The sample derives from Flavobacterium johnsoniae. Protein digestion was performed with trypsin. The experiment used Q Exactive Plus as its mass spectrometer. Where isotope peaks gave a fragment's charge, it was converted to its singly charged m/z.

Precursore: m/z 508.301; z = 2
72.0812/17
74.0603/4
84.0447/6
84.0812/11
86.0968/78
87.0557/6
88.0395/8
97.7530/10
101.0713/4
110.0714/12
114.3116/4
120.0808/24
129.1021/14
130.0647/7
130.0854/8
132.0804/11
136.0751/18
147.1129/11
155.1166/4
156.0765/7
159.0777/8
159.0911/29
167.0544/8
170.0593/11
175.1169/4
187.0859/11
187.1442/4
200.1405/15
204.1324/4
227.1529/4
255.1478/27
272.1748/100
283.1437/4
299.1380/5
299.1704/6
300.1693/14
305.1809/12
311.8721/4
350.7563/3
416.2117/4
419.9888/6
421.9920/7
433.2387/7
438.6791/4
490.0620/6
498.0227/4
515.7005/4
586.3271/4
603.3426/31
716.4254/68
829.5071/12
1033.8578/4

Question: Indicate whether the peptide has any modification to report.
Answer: No, there is none to report.

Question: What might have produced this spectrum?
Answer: WIIGLQTGK (confidence 0.99)

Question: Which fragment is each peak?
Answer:
- immonium T, 74.06
- immonium Q-NH3, 84.04
- immonium K-NH3, 84.08
- immonium L/I, 86.10
- immonium Q, 101.07
- y1-H2O, 129.10
- y1-NH3, 130.09
- y1, 147.11
- immonium W, 159.09
- y2, 204.13
- a2, 272.17
- internal GLQ, 299.17
- b2, 300.17
- y3, 305.18
- y4-NH3, 416.21
- y4, 433.24
- y6, 603.34
- y7, 716.43
- y8, 829.51

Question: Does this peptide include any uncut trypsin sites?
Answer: Zero.

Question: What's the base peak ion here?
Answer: It is a2 at m/z 272.1748: the first 2 residues (WI), charge 1+, minus CO.

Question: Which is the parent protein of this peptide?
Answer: Beta-lactamase (Fjoh_3817, A5FD95), residues 266 to 274.

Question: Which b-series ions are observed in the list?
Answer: b2.